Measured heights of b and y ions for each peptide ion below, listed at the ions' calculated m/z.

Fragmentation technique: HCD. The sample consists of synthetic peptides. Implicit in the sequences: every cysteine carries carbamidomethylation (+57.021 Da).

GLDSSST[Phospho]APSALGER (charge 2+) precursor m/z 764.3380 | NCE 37
171.113 | 19 "b2"
175.119 | 16 "y1"
286.140 | 16 "b3"
304.162 | 2 "y2"
361.183 | 13 "y3"
365.198 | 7 "y7(2+)"
373.172 | 5 "b4"
460.204 | 1 "b5"
474.267 | 9 "y4"
545.304 | 6 "y5"
632.336 | 9 "y6"
729.389 | 100 "y7"
800.426 | 24 "y8"

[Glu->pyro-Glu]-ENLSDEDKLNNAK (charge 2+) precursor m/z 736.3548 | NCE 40
147.113 | 77 "y1"
218.150 | 72 "y2"
226.082 | 60 "b2"
332.193 | 56 "y3"
339.166 | 88 "b3"
344.211 | 5 "y6(2+)"
401.725 | 6 "y7(2+)"
426.198 | 35 "b4"
446.236 | 100 "y4"
466.246 | 4 "y8(2+)"
523.759 | 7 "y9(2+)"
559.320 | 71 "y5"
567.275 | 13 "y10(2+)"
623.817 | 1 "y11(2+)"
687.415 | 40 "y6"
931.484 | 18 "y8"
1026.474 | 11 "b9"
1046.511 | 16 "y9"
1133.543 | 22 "y10"
1140.517 | 10 "b10"
1254.560 | 3 "b11"

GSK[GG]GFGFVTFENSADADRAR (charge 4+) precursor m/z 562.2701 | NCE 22
387.199 | 1 "b3"
398.193 | 5 "b7(2+)"
417.862 | 7 "y11(3+)"
431.212 | 2 "y8(2+)"
447.727 | 6 "b8(2+)"
451.544 | 16 "y12(3+)"
484.567 | 7 "y13(3+)"
488.234 | 10 "y9(2+)"
498.251 | 7 "b9(2+)"
552.755 | 27 "y10(2+)"
591.289 | 3 "b5"
626.289 | 44 "y11(2+)"
636.306 | 1 "b11(2+)"
648.310 | 4 "b6"
676.813 | 100 "y12(2+)"
701.340 | 1 "y18(3+)"
726.347 | 14 "y13(2+)"
795.378 | 23 "b7"
828.392 | 2 "y15(2+)"
894.447 | 10 "b8"
995.495 | 2 "b9"

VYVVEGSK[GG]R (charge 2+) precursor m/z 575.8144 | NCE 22
175.119 | 7 "y1"
263.139 | 78 "b2"
362.207 | 62 "b3"
444.749 | 41 "y7(2+)"
461.276 | 18 "b4"
526.280 | 11 "y8(2+)"
561.310 | 55 "y4"
590.318 | 12 "b5"
690.353 | 77 "y5"
789.421 | 100 "y6"
888.490 | 80 "y7"
976.510 | 9 "b8"

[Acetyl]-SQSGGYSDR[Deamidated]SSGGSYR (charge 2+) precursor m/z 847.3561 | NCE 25
175.119 | 25 "y1"
258.108 | 16 "b2"
338.182 | 9 "y2"
345.140 | 15 "b3"
425.214 | 9 "y3"
459.183 | 82 "b5"
482.236 | 11 "y4"
539.257 | 31 "y5"
622.247 | 32 "b6"
626.289 | 50 "y6"
709.279 | 13 "b7"
713.321 | 74 "y7"
718.805 | 32 "y14(2+)"
782.835 | 28 "y15(2+)"
870.406 | 28 "y8"
985.433 | 33 "y9"
1072.465 | 100 "y10"
1292.550 | 39 "y12"
1349.572 | 32 "y13"
1436.604 | 15 "y14"

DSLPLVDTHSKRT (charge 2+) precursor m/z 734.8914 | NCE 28
203.066 | 5 "b2"
276.167 | 2 "y2"
316.150 | 3 "b3"
413.203 | 3 "b4"
472.251 | 5 "y8(2+)"
491.294 | 4 "y4"
526.287 | 3 "b5"
528.793 | 2 "y9(2+)"
577.320 | 100 "y10(2+)"
625.356 | 2 "b6"
628.353 | 4 "y5"
633.862 | 9 "y11(2+)"
675.362 | 5 "b12(2+)"
677.378 | 10 "y12(2+)"
729.400 | 11 "y6"
844.427 | 16 "y7"
943.496 | 10 "y8"
1056.580 | 5 "y9"
1153.632 | 29 "y10"